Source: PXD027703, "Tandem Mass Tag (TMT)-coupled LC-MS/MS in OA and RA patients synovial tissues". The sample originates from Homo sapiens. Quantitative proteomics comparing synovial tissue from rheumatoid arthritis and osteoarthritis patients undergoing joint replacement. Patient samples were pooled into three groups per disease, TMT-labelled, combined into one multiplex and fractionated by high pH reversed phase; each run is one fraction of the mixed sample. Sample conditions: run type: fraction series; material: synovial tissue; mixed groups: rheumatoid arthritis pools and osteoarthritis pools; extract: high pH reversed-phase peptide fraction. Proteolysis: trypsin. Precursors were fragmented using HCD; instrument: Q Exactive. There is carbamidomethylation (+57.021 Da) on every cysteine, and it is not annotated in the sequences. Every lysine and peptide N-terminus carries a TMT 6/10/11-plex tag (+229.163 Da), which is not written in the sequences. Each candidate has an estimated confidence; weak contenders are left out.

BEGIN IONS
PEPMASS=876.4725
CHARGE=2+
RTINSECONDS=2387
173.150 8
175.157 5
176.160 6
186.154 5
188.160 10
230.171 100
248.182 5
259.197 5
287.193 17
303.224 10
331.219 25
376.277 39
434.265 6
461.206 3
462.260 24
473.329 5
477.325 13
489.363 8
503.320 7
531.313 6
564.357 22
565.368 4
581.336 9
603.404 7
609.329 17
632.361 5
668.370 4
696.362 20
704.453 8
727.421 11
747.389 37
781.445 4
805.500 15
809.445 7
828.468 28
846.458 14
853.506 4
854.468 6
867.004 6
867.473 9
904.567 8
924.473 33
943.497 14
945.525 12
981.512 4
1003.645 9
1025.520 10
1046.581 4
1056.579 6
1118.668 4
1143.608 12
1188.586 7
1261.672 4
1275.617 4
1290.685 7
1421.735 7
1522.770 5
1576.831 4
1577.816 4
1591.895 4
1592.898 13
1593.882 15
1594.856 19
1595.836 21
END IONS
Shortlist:
  TMFSLDTYSTK (secure, 99%)
Modified residues: only the fixed ones; Calculated monoisotopic mass: 1750.9217 Da; Precursor error: +5.0 ppm; Explained intensity: 57%; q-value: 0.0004; Protein's organism: Homo sapiens; Order taken from the database: none
Identified fragments: {"230.171": "whole tag", "303.224": "a1", "331.219": "b1", "376.277": "y1", "434.265": "a2", "462.260": "b2", "477.325": "y2", "564.357": "y3", "581.336": "a3", "609.329": "b3", "668.370": "a4", "696.362": "b4", "727.421": "y4", "809.445": "b5", "828.468": "y5", "867.473": "parent-H2O++", "924.473": "b6", "943.497": "y6", "1025.520": "b7", "1056.579": "y7", "1143.608": "y8", "1188.586": "b8", "1275.617": "b9", "1290.685": "y9", "1421.735": "y10"}
Apparently also in the isolation window: GPFTDVVTTNLK/2 at m/z 875.51, with y2 489.363, b3 531.313, y3 603.404, b4 632.361, y4 704.453, b5 747.389, y5 805.500, b6 846.458, y6 904.567, b7 945.525, y7 1003.645, b8 1046.581, y8 1118.668, b10 1261.672